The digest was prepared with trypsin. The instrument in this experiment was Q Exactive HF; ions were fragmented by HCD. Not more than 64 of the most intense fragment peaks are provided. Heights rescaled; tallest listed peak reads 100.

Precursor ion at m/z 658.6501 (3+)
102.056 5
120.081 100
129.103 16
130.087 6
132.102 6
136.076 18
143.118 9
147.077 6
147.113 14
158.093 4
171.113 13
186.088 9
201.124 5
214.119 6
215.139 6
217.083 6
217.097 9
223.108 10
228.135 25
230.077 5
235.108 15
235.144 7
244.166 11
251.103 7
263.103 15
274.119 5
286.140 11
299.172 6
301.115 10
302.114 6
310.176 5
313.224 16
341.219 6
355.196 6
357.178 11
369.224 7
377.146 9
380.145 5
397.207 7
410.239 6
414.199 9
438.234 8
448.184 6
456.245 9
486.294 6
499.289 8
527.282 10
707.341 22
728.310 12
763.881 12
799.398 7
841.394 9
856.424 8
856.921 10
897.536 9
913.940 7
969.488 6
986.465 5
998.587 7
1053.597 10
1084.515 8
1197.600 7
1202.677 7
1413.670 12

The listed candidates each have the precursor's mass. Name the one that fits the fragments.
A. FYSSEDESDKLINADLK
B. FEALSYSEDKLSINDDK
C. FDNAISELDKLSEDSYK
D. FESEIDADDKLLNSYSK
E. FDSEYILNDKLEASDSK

C

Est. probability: 99%
Labelled peaks:
* 102.056 = E immonium
* 120.081 = F immonium
* 129.103 = y1-H2O
* 130.087 = y1-NH3
* 136.076 = Y immonium
* 147.077 = y2-NH3^2
* 147.113 = y1
* 158.093 = int(NA-CO)
* 186.088 = int(NA)
* 201.124 = int(IS)
* 217.083 = int(SE)
* 223.108 = int(SY-CO)
* 230.077 = int(DN)
* 235.108 = a2
* 251.103 = int(SY)
* 263.103 = b2
* 299.172 = int(NAI)
* 301.115 = int(DNA)
* 310.176 = y2
* 377.146 = b3
* 397.207 = y3
* 414.199 = int(DNAI)
* 448.184 = b4
* 707.341 = y12^2
* 728.310 = y6
* 763.881 = y13^2
* 799.398 = y14^2
* 841.394 = y7
* 856.424 = y15^2
* 856.921 = y15^2 M+1
* 913.940 = y16^2
* 969.488 = y8
* 1084.515 = y9
* 1197.600 = y10
* 1413.670 = y12